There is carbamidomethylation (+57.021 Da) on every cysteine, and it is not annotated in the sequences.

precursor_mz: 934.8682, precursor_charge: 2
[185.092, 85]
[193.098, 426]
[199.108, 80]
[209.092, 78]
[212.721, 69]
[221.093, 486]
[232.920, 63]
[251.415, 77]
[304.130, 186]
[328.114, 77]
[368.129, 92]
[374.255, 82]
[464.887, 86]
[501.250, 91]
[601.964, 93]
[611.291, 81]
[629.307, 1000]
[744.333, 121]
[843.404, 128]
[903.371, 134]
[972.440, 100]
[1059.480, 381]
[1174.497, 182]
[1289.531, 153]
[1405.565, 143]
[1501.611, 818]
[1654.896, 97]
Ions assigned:
y3 +RYY	501.25
y4 +Q	629.31
y5 +D	744.33
y6 +V	843.40
y7 +E	972.44
y8 +S	1059.48
y9 +D	1174.50
y10 +D	1289.53
y12 +PD	1501.61
b2 +GY	221.09
b3 +M[+15.9949]	368.13
y4-H2O	611.29
b3-CH4SO	304.13
a2	193.10
int(PDD)	328.11
Likeliest peptide: GYM[+15.9949]PDDDSEVDQRYY - 0.99
PTMs: oxidation on M3 | Calculated mass: 1867.7207 Da | Precursor error: +0.6 ppm | Explained intensity: 80% | Precursor neutral mass: 1867.722 Da | Order taken from the database: G1-Y2, P4-D5, R13-Y15

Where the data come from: The biological material was derived from Caenorhabditis elegans. The digestion used chymotrypsin.